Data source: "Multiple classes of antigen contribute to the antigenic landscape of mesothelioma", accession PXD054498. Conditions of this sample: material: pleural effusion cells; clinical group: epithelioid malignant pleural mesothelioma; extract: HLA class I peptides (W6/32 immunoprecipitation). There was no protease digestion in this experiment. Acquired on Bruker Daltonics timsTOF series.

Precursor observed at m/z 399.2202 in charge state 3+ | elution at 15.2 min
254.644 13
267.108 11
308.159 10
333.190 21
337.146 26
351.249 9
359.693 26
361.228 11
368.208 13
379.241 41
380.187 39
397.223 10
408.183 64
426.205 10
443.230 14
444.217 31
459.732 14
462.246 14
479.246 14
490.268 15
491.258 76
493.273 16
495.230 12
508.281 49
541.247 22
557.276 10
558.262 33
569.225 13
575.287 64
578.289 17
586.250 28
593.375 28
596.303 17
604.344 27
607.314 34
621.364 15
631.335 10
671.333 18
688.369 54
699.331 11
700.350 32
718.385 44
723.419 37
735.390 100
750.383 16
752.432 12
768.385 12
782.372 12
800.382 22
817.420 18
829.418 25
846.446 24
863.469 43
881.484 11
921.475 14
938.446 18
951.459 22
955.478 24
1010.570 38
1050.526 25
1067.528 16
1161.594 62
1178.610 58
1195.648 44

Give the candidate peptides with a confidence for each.
KLHELNQKW (0.99)

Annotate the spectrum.
491.258 (b4-17), 575.287 (y4), 688.369 (y5), 508.281 (b4), 1195.648 (parent), 718.385 (b6-17), 863.469 (b7), 379.241 (b3), 380.187 (LHE internal), 558.262 (y4-17), 444.217 (y3-17), 593.375 (a5), 604.344 (b5-17), 359.693 (b6-17^2), 1050.526 (y8-17), 846.446 (b7-17), 800.382 (y6-17), 333.190 (y2), 671.333 (y5-17), 817.420 (y6), 493.273 (LHEL internal), 490.268 (b4-18), 621.364 (b5), 443.230 (y3-18), 368.208 (b6^2), 254.644 (b4^2), 267.108 (HE internal), 361.228 (b3-18), 557.276 (y4-18), 351.249 (a3)

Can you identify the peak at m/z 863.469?
m/z 863.469 is b7: the first 7 residues (KLHELNQ), charge 1+.